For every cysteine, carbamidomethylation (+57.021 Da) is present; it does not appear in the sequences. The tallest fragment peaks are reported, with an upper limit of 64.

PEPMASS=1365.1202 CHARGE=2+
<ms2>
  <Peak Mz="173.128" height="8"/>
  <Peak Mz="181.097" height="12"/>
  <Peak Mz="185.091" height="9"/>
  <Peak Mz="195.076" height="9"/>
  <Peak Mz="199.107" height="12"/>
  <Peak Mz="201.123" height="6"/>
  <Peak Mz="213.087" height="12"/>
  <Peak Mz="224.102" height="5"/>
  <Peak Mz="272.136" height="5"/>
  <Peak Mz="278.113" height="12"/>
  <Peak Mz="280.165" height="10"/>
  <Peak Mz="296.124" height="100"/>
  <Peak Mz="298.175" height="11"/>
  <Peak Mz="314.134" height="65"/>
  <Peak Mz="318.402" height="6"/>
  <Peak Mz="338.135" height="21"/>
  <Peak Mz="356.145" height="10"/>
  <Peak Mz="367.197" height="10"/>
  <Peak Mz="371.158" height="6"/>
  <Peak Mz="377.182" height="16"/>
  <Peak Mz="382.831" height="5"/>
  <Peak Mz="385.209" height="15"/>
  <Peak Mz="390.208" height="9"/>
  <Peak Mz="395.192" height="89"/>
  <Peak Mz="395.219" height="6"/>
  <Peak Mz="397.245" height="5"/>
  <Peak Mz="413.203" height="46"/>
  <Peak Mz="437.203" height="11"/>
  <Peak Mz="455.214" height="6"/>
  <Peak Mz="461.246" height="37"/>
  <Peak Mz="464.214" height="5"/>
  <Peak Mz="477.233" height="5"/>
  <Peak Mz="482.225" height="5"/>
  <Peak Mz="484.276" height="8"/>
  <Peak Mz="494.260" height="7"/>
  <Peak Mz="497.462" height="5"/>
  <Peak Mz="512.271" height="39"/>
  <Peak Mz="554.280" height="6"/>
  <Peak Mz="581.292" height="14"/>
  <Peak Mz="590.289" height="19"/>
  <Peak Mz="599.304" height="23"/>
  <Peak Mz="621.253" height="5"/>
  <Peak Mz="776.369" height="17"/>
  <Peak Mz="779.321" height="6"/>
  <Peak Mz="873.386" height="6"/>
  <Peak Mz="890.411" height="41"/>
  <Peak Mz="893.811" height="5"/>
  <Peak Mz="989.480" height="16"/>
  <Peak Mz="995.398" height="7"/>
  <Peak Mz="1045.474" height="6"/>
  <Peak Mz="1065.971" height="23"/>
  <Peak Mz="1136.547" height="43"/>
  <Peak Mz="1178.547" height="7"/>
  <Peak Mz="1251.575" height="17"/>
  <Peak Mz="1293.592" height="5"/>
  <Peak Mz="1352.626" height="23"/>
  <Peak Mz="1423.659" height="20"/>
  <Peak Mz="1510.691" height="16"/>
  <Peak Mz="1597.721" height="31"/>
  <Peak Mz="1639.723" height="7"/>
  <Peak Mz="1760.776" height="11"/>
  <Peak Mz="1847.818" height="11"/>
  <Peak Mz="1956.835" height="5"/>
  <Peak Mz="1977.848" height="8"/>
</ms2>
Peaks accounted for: nothing assigned
Matches: no confident match
Observed mass: 2728.226 Da

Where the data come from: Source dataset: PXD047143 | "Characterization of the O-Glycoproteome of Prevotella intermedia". Species: Prevotella intermedia ATCC 25611 = DSM 20706. Experimental condition: strain: ATCC 25611. Cleavage enzyme: trypsin. Instrument = Orbitrap Fusion Lumos.